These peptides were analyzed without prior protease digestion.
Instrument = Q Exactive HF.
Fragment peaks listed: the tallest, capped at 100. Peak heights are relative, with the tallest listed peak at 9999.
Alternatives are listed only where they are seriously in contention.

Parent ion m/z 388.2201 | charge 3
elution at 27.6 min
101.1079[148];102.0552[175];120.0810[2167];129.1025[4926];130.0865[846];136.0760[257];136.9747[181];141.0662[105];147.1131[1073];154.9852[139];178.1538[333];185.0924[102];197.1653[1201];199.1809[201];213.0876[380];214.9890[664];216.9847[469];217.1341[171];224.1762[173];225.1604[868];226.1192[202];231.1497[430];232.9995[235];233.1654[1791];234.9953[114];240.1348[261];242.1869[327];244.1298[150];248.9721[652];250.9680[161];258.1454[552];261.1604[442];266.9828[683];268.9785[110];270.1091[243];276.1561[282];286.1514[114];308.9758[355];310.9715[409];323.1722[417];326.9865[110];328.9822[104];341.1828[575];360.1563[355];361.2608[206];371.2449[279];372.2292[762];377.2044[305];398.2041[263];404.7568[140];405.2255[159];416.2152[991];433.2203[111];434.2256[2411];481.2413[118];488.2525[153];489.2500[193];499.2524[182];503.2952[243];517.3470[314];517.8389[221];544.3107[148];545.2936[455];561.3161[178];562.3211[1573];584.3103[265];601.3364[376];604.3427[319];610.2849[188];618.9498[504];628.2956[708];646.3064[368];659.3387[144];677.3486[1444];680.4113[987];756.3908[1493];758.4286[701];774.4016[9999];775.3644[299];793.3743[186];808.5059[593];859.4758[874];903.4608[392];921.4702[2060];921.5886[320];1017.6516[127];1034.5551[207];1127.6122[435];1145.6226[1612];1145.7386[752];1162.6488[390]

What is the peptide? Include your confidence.
KLFPDKGTEK (0.99)

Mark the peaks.
147.1131	y1
276.1561	y2
377.2044	y3
434.2256	y4
562.3211	y5
677.3486	y6
774.4016	y7
921.4702	y8
1034.5551	y9
242.1869	b2
601.3364	b5
129.1025	y1-H2O
130.0865	y1-NH3
258.1454	y2-H2O
416.2152	y4-H2O
544.3107	y5-H2O
545.2936	y5-NH3
659.3387	y6-H2O
756.3908	y7-H2O
903.4608	y8-H2O
224.1762	b2-H2O
225.1604	b2-NH3
371.2449	b3-H2O
372.2292	b3-NH3
584.3103	b5-NH3
101.1079	a1
361.2608	a3
1162.6488	precursor
185.0924	PD-CO internal
213.0876	PD internal
233.1654	LF-CO internal
244.1298	DK internal
261.1604	LF internal
341.1828	PDK internal
360.1563	FPD internal
398.2041	PDKG internal
488.2525	FPDK internal
499.2524	PDKGT internal
628.2956	PDKGTE internal
102.0552	imm E
120.0810	imm F

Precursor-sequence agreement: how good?
The m/z calculates to 388.2204, so the error is -0.8 ppm.